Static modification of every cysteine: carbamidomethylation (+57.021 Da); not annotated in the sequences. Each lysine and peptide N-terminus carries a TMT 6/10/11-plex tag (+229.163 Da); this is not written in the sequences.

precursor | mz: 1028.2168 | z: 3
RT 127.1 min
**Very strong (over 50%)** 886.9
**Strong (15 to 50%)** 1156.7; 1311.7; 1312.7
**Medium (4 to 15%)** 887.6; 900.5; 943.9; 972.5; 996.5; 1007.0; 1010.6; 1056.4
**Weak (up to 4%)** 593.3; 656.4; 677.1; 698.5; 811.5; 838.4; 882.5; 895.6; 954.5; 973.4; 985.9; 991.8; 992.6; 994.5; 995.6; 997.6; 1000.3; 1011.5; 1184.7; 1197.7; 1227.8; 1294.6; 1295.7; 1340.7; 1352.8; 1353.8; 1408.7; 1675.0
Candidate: DTPAETQPQNPPPQPAPNAWQVIK
Confidence in the match: 0.90
Mods: only the fixed ones; Elemental formula: C133[13C]8H218N34[15N]2O41; Monoisotopic mass: 3081.6289 Da; Error: -0.1 ppm; Intensity explained: 64%; Source protein: Putative lipid scramblase CLPTM1 (Clptm1, Q8VBZ3); Location: 34-57; Species: Mus musculus; Precursor neutral mass: 3081.629 Da; Residues the ladder does not order: D1-Q7, P8-Q9, P12-Q14, P15-A16, P17-K24
Identified fragments:
y(14)(2+)	886.9
b(10)	1311.7
b(10) M+1	1312.7
y(17)(2+)	1056.4
b(7)	972.5
y(10)	1352.8
b(7) M+1	973.4
y(4)-18	698.5
y(10)(2+)	677.1
y(8)	1184.7
y(10) M+1	1353.8
b(10)(2+)	656.4
b(10)-17	1294.6
b(11)	1408.7
b(10)-17 M+1	1295.7
y(13)	1675.0
b(7)-18	954.5
b(9)	1197.7

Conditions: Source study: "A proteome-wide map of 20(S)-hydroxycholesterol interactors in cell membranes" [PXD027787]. The sample analysed here came from Mus musculus. Recorded for this sample: strain: NIH3T3; material: cell lysate; extract: biotinylated 20(S)-hydroxycholesterol probe pulldown; method: TMT6plex labelling, real-time search. Protease for the digest: trypsin. Fragmented using CID. Fragment tolerance: 0.5 m/z.